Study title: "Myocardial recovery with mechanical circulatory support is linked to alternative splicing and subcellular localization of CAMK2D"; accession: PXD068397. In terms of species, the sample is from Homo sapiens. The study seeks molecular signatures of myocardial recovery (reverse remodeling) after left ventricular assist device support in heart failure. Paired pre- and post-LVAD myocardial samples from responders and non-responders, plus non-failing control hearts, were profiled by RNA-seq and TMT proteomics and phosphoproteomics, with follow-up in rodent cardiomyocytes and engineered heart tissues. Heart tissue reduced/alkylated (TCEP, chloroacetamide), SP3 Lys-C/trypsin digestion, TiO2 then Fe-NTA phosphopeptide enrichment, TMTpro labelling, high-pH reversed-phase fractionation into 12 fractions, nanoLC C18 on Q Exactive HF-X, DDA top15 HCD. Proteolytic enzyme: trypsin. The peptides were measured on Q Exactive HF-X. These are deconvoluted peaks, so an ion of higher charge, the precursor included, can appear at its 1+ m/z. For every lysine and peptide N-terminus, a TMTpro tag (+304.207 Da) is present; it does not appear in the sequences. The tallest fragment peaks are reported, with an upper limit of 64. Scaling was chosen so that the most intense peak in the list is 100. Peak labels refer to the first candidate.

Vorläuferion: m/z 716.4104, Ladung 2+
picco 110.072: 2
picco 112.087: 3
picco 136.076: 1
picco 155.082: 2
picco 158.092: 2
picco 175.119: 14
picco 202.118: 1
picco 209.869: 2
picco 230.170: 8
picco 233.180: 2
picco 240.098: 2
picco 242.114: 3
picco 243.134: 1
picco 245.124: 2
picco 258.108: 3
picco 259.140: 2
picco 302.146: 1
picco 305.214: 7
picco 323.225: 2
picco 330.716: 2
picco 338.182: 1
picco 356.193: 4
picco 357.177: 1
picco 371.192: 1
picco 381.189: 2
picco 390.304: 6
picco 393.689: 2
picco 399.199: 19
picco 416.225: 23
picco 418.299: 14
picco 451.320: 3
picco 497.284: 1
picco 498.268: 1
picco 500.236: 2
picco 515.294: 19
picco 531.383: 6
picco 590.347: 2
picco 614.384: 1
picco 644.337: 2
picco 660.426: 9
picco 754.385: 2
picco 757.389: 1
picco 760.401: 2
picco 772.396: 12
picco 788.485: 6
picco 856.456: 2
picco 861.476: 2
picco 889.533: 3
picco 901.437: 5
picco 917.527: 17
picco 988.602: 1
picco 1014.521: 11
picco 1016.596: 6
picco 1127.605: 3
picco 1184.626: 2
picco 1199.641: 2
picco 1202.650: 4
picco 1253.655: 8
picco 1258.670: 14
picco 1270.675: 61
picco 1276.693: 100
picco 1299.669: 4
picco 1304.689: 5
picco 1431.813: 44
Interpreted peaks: 175.119 [y1 +R]; 416.225 [y4 +PGS]; 515.294 [y5 +V]; 644.337 [y6 +E]; 772.396 [y7 +Q]; 901.437 [y8 +E]; 1014.521 [y9 +L]; 418.299 [b1 +L]; 531.383 [b2 +L]; 660.426 [b3 +E]; 788.485 [b4 +Q]; 917.527 [b5 +E]; 1016.596 [b6 +V]; 158.092 [y1-17]; 245.124 [y2-17]; 302.146 [y3-17]; 399.199 [y4-17]; 497.284 [y5-18]; 498.268 [y5-17]; 754.385 [y7-18]; 390.304 [a1]; 889.533 [a5]; 988.602 [a6]; 1431.813 [parent]; 242.114 [PGS internal]; 357.177 [QEV internal]; 371.192 [LEQ internal]; 500.236 [LEQE internal]; 112.087 [immonium R-17]; 305.214 [intact tag]
Putative IDs:
  LLEQEVPGSR (99%)
PTMs: only the fixed ones; Molecular formula: C56[13C]7H107N15[15N]2O20; Theoretical neutral mass: 1430.8054 Da; Share of listed intensity explained: 49%; Cleavages seen: 7 of 9; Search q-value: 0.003; Source protein: EH domain-containing protein 2 (EHD2, Q9NZN4); Protein's organism: Homo sapiens; Specificity: one end was not made by the enzyme